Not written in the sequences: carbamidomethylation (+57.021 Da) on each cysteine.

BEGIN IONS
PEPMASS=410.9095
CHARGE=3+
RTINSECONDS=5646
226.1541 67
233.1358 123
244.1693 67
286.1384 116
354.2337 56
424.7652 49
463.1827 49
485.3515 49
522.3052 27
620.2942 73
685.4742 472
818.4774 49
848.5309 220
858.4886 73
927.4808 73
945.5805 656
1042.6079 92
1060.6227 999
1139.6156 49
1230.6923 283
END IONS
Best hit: GLDPYSILKPK
Est. probability: 0.99
Modifications: none | Elemental formula: C58H95N13O16 | Calculated mass: 1229.7020 Da | Precursor error: +3.8 ppm | Intensity explained: 75% | From protein: Cytochrome c oxidase subunit 5B, mitochondrial (cox5b.2.L, Q6INN4) | Species: Xenopus laevis
Fragment matches: y2 +PK at 244.1693; y4 +LK at 485.3515; y6 +SI at 685.4742; y7 +Y at 848.5309; y7 2+ at 424.7652; y8 +P at 945.5805; y9 +D at 1060.6227; b3 +GLD at 286.1384; y9-H2O at 1042.6079; y9-NH3 2+ at 522.3052

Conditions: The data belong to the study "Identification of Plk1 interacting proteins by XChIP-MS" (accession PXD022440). Sample from Xenopus laevis. The study asks which chromatin-bound and nuclear proteins interact with Polo-like kinase 1 during unperturbed DNA replication in Xenopus egg extracts. Sperm nuclei replicated in extract for 15 or 60 minutes were cross-linked, their chromatin was sheared, and it was immunoprecipitated with anti-Plk1 or pre-immune control serum before shotgun proteomics. Formaldehyde cross-linked nuclei, sonication, immunoprecipitation with anti-Plk1 or pre-immune serum on protein A Sepharose, short SDS-PAGE, in-gel trypsin digestion; nanoRSLC C18 75 cm, 180 min gradient, TripleTOF 4600, DDA top 20 CID. The sample: material: chromatin immunoprecipitate from sperm nuclei replicated in egg extract; extract: formaldehyde cross-linked chromatin immunoprecipitation, in-gel tryptic digest. Enzyme: trypsin. Instrument for these spectra: TripleTOF 4600.